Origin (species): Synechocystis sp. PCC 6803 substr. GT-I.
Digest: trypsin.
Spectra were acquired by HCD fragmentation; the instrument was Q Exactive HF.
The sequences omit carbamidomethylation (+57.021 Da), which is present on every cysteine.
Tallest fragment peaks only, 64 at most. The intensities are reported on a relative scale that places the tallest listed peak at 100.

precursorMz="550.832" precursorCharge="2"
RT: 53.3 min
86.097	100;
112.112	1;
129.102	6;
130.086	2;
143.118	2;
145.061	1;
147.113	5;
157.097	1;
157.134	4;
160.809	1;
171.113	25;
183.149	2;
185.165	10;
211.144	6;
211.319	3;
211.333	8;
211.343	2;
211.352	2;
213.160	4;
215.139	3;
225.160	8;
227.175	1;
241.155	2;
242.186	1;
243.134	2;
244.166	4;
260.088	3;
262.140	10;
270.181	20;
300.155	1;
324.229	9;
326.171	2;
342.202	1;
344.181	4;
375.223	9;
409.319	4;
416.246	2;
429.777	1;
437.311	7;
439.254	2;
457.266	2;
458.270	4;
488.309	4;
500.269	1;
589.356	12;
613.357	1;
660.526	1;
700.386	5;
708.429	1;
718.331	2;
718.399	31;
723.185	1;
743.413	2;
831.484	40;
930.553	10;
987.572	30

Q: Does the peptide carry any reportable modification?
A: None to report.

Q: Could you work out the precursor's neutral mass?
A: 1099.649 Da, the result of (m/z minus 1.00728) times 2.

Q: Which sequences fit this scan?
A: IGVIETLLDK [secure]

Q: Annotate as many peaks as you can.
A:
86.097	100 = imm. L/I;
112.112	1 = ?;
129.102	6 = y1-H2O;
130.086	2 = y1-NH3;
143.118	2 = a2;
145.061	1 = ?;
147.113	5 = y1;
157.097	1 = GV internal;
157.134	4 = ?;
160.809	1 = ?;
171.113	25 = b2;
183.149	2 = ?;
185.165	10 = VI-CO internal;
211.144	6 = ?;
211.319	3 = ?;
211.333	8 = ?;
211.343	2 = ?;
211.352	2 = ?;
213.160	4 = VI internal;
215.139	3 = TL internal;
225.160	8 = ?;
227.175	1 = LL internal;
241.155	2 = ?;
242.186	1 = a3;
243.134	2 = IE internal;
244.166	4 = ?;
260.088	3 = ?;
262.140	10 = y2;
270.181	20 = b3;
300.155	1 = ?;
324.229	9 = ?;
326.171	2 = IET-H2O internal;
342.202	1 = VIE internal;
344.181	4 = IET internal;
375.223	9 = y3;
409.319	4 = ?;
416.246	2 = y7++;
429.777	1 = ?;
437.311	7 = ?;
439.254	2 = ?;
457.266	2 = y8-NH3++;
458.270	4 = ?;
488.309	4 = y4;
500.269	1 = ?;
589.356	12 = y5;
613.357	1 = b6;
660.526	1 = ?;
700.386	5 = y6-H2O;
708.429	1 = b7-H2O;
718.331	2 = ?;
718.399	31 = y6;
723.185	1 = ?;
743.413	2 = ?;
831.484	40 = y7;
930.553	10 = y8;
987.572	30 = y9

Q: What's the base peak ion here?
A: The identity of the m/z 86.097 peak is imm. L/I: the immonium ion of leucine or isoleucine.